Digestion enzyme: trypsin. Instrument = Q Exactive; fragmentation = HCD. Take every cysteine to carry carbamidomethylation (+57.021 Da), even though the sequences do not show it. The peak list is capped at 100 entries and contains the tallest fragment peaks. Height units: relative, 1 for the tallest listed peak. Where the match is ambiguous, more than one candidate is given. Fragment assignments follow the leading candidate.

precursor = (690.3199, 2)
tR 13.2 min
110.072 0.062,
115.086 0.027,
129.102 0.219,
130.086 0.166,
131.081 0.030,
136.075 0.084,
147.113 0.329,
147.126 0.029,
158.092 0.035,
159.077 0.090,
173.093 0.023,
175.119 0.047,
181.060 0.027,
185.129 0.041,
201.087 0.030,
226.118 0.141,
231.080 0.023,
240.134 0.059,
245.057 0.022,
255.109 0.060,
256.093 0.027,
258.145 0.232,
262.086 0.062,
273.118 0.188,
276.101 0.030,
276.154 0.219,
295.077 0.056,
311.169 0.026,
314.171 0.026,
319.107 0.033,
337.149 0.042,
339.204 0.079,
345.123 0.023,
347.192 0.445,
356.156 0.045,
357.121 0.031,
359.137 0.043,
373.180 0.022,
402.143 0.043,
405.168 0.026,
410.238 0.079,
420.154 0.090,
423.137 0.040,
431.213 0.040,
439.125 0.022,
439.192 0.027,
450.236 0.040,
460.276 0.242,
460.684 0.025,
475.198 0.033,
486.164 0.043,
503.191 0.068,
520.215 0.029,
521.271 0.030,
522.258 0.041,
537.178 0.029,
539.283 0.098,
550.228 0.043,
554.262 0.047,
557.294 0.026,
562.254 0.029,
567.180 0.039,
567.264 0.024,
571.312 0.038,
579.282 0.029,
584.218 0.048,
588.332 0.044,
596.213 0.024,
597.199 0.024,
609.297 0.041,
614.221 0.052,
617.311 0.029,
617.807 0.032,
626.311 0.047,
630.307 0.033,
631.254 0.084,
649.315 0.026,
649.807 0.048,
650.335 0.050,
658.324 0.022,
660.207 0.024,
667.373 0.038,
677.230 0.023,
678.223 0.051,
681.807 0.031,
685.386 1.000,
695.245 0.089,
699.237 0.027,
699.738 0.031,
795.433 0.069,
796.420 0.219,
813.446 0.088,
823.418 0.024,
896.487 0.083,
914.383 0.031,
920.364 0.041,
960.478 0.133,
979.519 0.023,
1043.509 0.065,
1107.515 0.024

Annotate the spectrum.
129.102	y1-H2O
130.086	y1-NH3
131.081	a2
147.113	y1
159.077	b2
173.093	int. AE-CO
185.129	int. LA
201.087	int. AE
226.118	int. QP
255.109	b3-H2O
256.093	b3-NH3
258.145	y2-H2O
262.086	int. NM[Oxidation]
273.118	b3
276.101	int. M[Oxidation]Q
276.154	y2
295.077	int. M[Oxidation]M[Oxidation]
314.171	int. LAE
319.107	int. GNM[Oxidation]
339.204	int. PQL
347.192	y3
356.156	b4-CH4SO
402.143	b4-H2O
410.238	int. PQLA
420.154	b4
423.137	int. M[Oxidation]M[Oxidation]Q
460.276	y4
503.191	b5-CH4SO
522.258	y9-CH4SO++
537.178	int. NM[Oxidation]M[Oxidation]Q
539.283	int. PQLAE
554.262	y9++
571.312	y5-NH3
588.332	y5
667.373	y6-H2O
677.230	b6-H2O
678.223	b6-NH3
681.807	prec-NH3++
685.386	y6
695.245	b6
795.433	y7-H2O
796.420	y7-NH3
813.446	y7
896.487	y8-CH4SO
920.364	b8
960.478	y8
1043.509	y9-CH4SO
1107.515	y9

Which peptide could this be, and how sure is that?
{"TGNM[Oxidation]M[Oxidation]QPQLAEK": "99%"}

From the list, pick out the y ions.
y1, y2, y3, y4, y5, y6, y7, y8 and y9.

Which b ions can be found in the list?
b2, b3, b4, b6 and b8.